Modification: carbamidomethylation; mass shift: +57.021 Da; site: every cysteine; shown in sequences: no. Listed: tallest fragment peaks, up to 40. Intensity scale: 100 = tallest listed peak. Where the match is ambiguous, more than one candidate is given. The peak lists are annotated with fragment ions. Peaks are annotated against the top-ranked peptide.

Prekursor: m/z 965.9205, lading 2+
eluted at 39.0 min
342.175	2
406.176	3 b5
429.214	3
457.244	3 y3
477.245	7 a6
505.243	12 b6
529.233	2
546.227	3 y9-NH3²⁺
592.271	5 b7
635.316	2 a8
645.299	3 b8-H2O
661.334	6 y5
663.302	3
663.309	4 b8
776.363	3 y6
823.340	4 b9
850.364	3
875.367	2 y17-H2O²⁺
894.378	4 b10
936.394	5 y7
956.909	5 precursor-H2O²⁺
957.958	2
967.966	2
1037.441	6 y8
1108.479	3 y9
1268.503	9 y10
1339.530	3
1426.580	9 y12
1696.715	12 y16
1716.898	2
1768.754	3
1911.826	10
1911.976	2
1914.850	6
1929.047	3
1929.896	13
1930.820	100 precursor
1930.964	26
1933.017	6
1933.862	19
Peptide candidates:
- YAGGGVSACATCDGFFYK (99%)
Modifications: only the fixed ones; Chemical formula: C85H119N21O27S2; Calculated mass: 1929.8026 Da; Precursor mass error: +12.4 ppm; Backbone bonds with an ion: 11 of 17; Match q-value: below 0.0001; Protein: Thioredoxin reductase (trxB, A0A3M7TGU9); Species: Chryseobacterium nematophagum; Precursor neutral mass: 1929.826 Da; Residues the ladder does not order: Y1-A2, G14-F15, F16-K18

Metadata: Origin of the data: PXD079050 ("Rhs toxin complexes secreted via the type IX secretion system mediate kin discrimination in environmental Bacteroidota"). Species of origin: Chryseobacterium nematophagum. The sample: material: culture supernatant (secreted proteins); time: overnight culture; extract: TCA precipitation. Protein digestion was performed with trypsin. The data come from timsTOF HT.